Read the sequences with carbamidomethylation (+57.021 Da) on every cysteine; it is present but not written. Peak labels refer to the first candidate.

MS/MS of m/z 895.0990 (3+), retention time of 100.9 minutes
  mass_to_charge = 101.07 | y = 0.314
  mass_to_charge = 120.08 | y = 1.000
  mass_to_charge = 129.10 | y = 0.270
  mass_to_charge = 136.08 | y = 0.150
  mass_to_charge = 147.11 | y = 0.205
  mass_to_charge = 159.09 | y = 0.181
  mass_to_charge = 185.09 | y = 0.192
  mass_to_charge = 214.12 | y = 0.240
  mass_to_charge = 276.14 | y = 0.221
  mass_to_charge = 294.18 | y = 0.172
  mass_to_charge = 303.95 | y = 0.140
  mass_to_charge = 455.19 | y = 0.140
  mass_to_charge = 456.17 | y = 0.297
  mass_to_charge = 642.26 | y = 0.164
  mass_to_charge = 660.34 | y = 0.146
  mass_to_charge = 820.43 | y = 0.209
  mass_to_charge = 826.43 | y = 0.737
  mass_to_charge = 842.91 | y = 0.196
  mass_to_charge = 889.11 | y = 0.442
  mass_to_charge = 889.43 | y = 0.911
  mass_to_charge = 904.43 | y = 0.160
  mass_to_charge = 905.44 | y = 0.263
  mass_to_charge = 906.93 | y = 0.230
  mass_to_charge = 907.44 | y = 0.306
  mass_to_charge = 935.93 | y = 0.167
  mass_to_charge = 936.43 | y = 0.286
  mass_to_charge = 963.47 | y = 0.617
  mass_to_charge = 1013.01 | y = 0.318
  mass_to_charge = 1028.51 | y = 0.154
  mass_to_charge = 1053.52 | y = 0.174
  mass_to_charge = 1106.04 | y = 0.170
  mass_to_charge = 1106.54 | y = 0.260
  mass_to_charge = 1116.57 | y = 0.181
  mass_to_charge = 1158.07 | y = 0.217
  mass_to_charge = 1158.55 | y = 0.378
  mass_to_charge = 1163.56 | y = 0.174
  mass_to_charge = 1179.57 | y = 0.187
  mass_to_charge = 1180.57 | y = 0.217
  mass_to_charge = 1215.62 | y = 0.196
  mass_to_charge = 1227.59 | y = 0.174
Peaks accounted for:
* 101.07 = a(1)
* 120.08 = immonium F
* 129.10 = y(1)-H2O
* 147.11 = y(1)
* 159.09 = immonium W
* 276.14 = internal-QF
* 294.18 = y(2)
* 455.19 = b(4)-H2O
* 456.17 = b(4)-NH3
* 642.26 = b(5)-NH3
* 820.43 = y(7)
* 842.91 = y(14)^2+
* 889.11 = parent-H2O^3+
* 889.43 = parent-NH3^3+
* 906.93 = y(15)^2+
* 963.47 = y(16)^2+
* 1013.01 = y(17)^2+
* 1106.04 = y(18)^2+
* 1106.54 = y(18)^2+ isotope
* 1163.56 = y(19)^2+
* 1227.59 = y(20)^2+
Sequence: QTQDWVLQSFEETRDPAMVQFK
Est. probability: 90%
Modifications: none
Molecular formula: C119H179N31O38S
Monoisotopic mass: 2682.2748 Da
Mass error: +0.1 ppm
Share of listed intensity explained: 60%
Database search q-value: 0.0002
Protein match: Cingulin (Cgn, P59242)
Species: Mus musculus

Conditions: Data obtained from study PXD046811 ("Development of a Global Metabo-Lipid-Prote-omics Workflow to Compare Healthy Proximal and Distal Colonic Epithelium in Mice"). The sample was sourced from Mus musculus. Sample conditions: genotype: wild type; health: healthy. The peptides result from digestion with trypsin. Precursors were fragmented using HCD; instrument: Q Exactive HF-X.